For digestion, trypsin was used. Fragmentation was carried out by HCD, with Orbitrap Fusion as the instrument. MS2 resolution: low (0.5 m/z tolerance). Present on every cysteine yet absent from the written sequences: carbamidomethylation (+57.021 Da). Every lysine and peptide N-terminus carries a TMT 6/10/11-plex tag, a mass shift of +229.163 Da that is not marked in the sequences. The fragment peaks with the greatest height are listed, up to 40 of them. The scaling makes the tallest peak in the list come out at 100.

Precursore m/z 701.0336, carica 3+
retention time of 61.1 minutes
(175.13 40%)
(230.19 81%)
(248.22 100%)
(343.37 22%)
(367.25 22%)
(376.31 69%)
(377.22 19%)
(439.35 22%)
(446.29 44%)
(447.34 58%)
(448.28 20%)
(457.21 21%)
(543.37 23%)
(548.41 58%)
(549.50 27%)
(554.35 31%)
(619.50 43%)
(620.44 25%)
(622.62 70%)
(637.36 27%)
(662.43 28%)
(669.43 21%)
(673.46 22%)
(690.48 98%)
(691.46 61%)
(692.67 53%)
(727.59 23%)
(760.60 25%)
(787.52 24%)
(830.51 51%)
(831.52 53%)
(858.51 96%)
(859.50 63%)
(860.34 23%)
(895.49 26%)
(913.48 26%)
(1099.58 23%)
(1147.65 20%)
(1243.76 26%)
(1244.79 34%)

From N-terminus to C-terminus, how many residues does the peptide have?
Residue count: 16.

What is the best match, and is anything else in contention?
- SEPFPAPPEDDAATAK (99%)

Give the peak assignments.
376.31: y1
447.34: y2
548.41: y3
619.50: y4
690.48: y5
1243.76: y10
622.62: y10^2
446.29: b2
543.37: b3
858.51: b6
673.46: y5-NH3
662.43: a4
830.51: a6
787.52: b5 or y6-H2O
377.22: y1 isotope
448.28: y2 isotope
549.50: y3 isotope
859.50: b6 isotope